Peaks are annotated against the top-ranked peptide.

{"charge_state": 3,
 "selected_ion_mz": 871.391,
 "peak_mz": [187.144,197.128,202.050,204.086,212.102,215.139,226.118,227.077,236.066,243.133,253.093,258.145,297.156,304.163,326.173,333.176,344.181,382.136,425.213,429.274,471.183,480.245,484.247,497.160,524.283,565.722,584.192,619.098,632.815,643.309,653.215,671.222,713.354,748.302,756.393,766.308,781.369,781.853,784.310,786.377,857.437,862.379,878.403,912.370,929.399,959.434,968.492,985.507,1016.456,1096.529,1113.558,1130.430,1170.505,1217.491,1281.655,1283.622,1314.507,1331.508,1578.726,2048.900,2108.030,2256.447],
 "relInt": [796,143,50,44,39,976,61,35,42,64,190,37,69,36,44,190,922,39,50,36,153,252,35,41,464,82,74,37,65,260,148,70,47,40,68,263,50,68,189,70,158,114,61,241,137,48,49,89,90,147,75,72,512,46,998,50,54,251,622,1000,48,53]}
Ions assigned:
b2	253.09
y2-H2O	258.15
int(PAQ)	297.16
y3	333.18
b3	382.14
int(PAQQ)	425.21
y4	480.25
y8-H2O++	484.25
b4	497.16
b9++	565.72
b5	584.19
y11-NH3++	632.82
y5	643.31
b6-H2O	653.22
b6	671.22
y6	756.39
b7-H2O	766.31
b7	784.31
y7	857.44
b8	912.37
y8	985.51
y9-NH3	1096.53
y9	1113.56
b9	1130.43
y11	1281.66
b11	1331.51
Peptide matches:
  DHEDSSLQW[+31.9898]SNPAQQTLYFGEK [90%]
Intensity explained: 37%
Protein match: Cell adhesion molecule 3 (CADM3, Q8N126)
Location: 54-75
Species: Homo sapiens
Observed mass: 2611.151 Da

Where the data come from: The origin of the sample is Homo sapiens. CSF 50 ul, RapigestSF denaturation, DTT reduction, IAM alkylation, overnight trypsin digestion, desalting; nanoLC (EASY-nLC 1000) Q Exactive Plus, 120 min gradient, DDA HCD. The protease used was trypsin. The peak lists were processed by MaxQuant, which moves fragments of known charge to their 1+ m/z.